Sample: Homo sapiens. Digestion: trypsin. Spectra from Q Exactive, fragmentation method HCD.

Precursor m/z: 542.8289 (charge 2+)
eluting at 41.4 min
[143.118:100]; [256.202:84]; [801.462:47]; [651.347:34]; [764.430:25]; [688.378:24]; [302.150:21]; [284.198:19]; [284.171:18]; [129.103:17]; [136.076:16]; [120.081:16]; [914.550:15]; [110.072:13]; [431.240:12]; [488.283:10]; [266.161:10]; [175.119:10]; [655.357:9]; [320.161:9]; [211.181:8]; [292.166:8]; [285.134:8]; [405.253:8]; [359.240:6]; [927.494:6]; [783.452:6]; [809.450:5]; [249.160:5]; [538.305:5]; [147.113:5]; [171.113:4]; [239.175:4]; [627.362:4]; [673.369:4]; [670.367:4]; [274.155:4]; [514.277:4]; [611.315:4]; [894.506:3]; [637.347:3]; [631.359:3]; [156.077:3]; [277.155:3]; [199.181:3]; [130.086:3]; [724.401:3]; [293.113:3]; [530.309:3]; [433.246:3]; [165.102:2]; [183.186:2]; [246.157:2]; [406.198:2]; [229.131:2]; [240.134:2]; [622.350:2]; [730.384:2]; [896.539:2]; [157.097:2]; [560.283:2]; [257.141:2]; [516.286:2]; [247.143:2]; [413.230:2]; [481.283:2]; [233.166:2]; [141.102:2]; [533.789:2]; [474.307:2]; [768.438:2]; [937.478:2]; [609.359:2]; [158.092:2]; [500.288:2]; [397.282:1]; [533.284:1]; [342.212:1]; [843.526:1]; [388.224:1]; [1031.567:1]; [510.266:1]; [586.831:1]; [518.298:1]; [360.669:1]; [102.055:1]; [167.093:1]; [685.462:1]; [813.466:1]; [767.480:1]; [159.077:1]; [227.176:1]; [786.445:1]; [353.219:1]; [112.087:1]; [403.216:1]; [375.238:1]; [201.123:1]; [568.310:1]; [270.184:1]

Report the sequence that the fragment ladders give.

The neutral mass of the precursor (m/z 542.8289, 2+) is 1083.643 Da.

Start at 19.018 (water plus a proton) and follow the y series from the C-terminus:
y1 147.113: +128.095 = K
y2 284.171: +137.058 = H
y3 431.240: +147.069 = F
y4 530.309: +99.069 = V
y5 631.359: +101.050 = T
y6 688.378: +57.019 = G
y7 801.462: +113.084 = L/I
y8 914.550: +113.088 = L/I
What remains between the final y ion and the whole peptide (MH+)? 170.10 = L/I with the terminal +57.02

Beginning at a proton (1.007), read the b ions from the N-terminus:
b1 171.113: +170.106 = L/I with the terminal +57.02
b2 284.198: +113.085 = L/I
b3 397.282: +113.084 = L/I

Matched to [Carbamidomethyl]-LLIGTVFHK, 1083.644 Da calc. Telling L from I takes more than these masses.

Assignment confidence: 0.85
Assignments:
imm H: 110.072
imm F: 120.081
y1-H2O: 129.103
y1-NH3: 130.086
a1: 143.118
y1: 147.113
int. GT: 159.077
b1: 171.113
int. LI-CO: 199.181
int. TV: 201.123
int. LI: 227.176
int. VF: 247.143
a2: 256.202
int. FH-CO: 257.141
y2-H2O: 266.161
y2: 284.171
b2: 284.198
int. FH: 285.134
b3: 397.282
y3-H2O: 413.230
y3: 431.240
y4: 530.309
y5: 631.359
y6-H2O: 670.367
y6: 688.378
y7-H2O: 783.452
y7: 801.462
y8-H2O: 896.539
y8: 914.550